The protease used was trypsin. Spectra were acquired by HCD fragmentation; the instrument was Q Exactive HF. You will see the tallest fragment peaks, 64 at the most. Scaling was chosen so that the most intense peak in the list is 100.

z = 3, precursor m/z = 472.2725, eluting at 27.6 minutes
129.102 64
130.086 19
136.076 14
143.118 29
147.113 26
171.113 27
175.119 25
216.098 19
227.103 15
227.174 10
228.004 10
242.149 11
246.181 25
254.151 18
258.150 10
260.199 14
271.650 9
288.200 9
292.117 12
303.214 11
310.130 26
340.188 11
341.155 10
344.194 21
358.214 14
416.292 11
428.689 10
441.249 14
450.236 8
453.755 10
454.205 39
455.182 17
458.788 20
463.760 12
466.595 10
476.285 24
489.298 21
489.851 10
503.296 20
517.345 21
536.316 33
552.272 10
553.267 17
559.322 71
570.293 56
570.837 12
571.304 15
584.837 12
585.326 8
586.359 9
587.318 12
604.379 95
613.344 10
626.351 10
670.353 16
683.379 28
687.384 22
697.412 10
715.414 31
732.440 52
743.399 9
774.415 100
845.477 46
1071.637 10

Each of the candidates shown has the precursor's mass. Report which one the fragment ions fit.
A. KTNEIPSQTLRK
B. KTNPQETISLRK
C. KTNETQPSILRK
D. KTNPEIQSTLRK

D, that is, KTNPEIQSTLRK. Tally of matched b and y ions: 9 for A, 7 for B, 6 for C and 12 for D.

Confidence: 99%
What each peak is: 129.10 [y1-H2O] | 130.09 [y1-NH3] | 147.11 [y1] | 303.21 [y2] | 340.19 [int. PEI] | 344.19 [b3] | 358.21 [y6-NH3 2+] | 416.29 [y3] | 441.25 [b4] | 466.60 [p-NH3 3+] | 517.35 [y4] | 536.32 [y9 2+] | 552.27 [b5-H2O] | 553.27 [b5-NH3] | 570.29 [b5] | 586.36 [y5-H2O] | 604.38 [y5] | 626.35 [b11-NH3 2+] | 683.38 [b6] | 715.41 [y6-NH3] | 732.44 [y6] | 1071.64 [y9]